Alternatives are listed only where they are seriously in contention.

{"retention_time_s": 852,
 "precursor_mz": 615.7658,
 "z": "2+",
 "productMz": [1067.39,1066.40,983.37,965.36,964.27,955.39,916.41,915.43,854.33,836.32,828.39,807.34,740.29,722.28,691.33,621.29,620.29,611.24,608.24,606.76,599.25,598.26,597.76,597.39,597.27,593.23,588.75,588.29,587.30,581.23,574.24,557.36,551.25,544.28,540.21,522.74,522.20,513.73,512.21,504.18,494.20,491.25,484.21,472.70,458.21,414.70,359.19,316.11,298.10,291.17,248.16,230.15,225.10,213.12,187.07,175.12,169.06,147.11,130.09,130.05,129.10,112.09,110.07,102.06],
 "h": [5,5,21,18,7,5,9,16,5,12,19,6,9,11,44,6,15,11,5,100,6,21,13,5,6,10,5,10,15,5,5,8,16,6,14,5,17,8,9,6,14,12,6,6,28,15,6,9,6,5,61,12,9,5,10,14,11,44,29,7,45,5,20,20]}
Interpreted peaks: 147.11 is y1 +K | 248.16 is y2 +T | 491.25 is y4 +NE | 620.29 is y5 +E | 691.33 is y6 +A | 828.39 is y7 +H | 414.70 is y7 2+ | 915.43 is y8 +S | 458.21 is y8 2+ | 522.74 is y9 2+ +E | 551.25 is y10 2+ +G | 187.07 is b2 +EG | 316.11 is b3 +E | 540.21 is b5 +SH | 611.24 is b6 +A | 740.29 is b7 +E | 854.33 is b8 +N | 983.37 is b9 +E | 129.10 is y1-H2O | 130.09 is y1-NH3 | 230.15 is y2-H2O | 359.19 is y3-H2O | 513.73 is y9-H2O 2+ | 169.06 is b2-H2O | 298.10 is b3-H2O | 522.20 is b5-H2O | 593.23 is b6-H2O | 722.28 is b7-H2O | 836.32 is b8-H2O | 965.36 is b9-H2O | 1066.40 is b10-H2O | 1067.39 is b10-NH3 | 102.06 is a1 | 512.21 is a5 | 606.76 is parent-H2O 2+ | 225.10 is SH internal | 110.07 is imm H
Peptide candidates:
  EGESHAENETK [99%]
Elemental formula: C48H75N15O23; Calculated mass: 1229.5160 Da; Mass error: +0.8 ppm; Intensity explained: 77%; Precursor neutral mass: 1229.517 Da; Residues whose order the peaks leave open: none

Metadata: Source species: Homo sapiens. Recorded for this sample: material: cell line; strain: A2780CP70. Digest: trypsin. Dissociation method: HCD.